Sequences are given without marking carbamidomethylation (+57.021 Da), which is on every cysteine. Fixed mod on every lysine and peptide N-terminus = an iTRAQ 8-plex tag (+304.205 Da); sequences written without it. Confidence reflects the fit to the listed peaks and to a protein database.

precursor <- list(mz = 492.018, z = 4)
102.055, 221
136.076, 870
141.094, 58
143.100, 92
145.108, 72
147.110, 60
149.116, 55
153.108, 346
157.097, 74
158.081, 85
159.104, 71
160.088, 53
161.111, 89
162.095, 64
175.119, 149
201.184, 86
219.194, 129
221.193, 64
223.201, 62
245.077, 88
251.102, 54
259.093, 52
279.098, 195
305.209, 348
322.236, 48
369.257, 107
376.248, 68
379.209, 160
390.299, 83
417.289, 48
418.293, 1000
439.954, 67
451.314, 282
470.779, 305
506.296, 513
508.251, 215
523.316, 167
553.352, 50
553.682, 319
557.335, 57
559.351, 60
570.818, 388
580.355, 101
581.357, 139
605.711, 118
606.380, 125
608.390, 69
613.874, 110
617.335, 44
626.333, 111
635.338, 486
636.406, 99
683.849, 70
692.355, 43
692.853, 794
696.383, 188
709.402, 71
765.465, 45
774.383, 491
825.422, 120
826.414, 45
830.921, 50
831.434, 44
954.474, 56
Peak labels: y1 +R at 175.119, y3 +GF at 379.209, y4 +E at 508.251, y5^2+ +K at 470.779, y6^2+ +A at 506.296, y7^2+ +E at 570.818, y8^2+ +E at 635.338, y9^2+ +D at 692.853, y10^2+ +Y at 774.383, b1 +I at 418.293, b2 +Y at 581.357, b3 +D at 696.383, b4 +E at 825.422, b5 +E at 954.474, y8-H2O^2+ at 626.333, y9-H2O^2+ at 683.849, a1 at 390.299, DE internal at 245.077, YD-CO internal at 251.102, EE internal at 259.093, YD internal at 279.098, imm E at 102.055, imm Y at 136.076, whole tag at 305.209
Sequence: IYDEEAKEGFR
Confidence: very strong
Other contenders: none close
Mods: only the fixed ones; Elemental formula: C74[13C]14H137N21[15N]2O27; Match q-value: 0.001; Source protein: Rubredoxin-like domain-containing protein (PHATRDRAFT_50464, B7GE71); Protein positions: 382-392; Protein's organism: Phaeodactylum tricornutum

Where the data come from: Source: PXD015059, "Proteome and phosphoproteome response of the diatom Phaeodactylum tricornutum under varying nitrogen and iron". Sample organism: Phaeodactylum tricornutum. Recorded for this sample: material: cells. enzyme=trypsin. Mass spectrometer: LTQ Orbitrap Velos.